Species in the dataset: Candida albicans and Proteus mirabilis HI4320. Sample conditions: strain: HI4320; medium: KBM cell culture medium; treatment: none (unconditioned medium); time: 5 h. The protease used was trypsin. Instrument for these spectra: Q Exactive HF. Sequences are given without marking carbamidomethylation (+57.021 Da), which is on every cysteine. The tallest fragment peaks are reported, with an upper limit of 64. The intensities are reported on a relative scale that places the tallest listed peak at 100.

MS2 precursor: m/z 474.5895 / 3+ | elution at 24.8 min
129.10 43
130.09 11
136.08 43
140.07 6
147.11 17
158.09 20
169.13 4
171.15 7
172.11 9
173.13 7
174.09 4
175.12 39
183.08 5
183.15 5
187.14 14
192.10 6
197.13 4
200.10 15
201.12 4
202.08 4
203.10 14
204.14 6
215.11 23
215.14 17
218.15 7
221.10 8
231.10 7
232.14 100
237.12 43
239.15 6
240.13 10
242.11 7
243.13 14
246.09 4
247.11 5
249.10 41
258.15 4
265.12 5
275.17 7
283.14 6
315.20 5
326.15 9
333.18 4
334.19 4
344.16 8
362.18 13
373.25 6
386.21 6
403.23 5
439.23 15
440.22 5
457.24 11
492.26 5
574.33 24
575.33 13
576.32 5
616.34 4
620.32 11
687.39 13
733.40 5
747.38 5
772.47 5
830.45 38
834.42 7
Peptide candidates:
- TYAQKPIGAGPYR, 0.99
Mods: none | Molecular formula: C65H100N18O18 | Calculated mass: 1420.7463 Da | Explained intensity: 28% | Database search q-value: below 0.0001 | Source protein: Nickel/di-oligopepetide ABC transporter, substrate-binding protein (yntA, B4EXB5) | Location: 168-180 | Order not fixed by the main ion series: T1-Y2, A3-K5, G8-A9, G10-Y12
Peak identities:
ion	m/z
y1	175.12
y4	492.26
y6	620.32
y7	733.40
y8	830.45
b2	265.12
y1-NH3	158.09
b2-H2O	247.11
b9-NH3 2+	457.24
a2	237.12
int. GAGP	283.14
imm. Y	136.08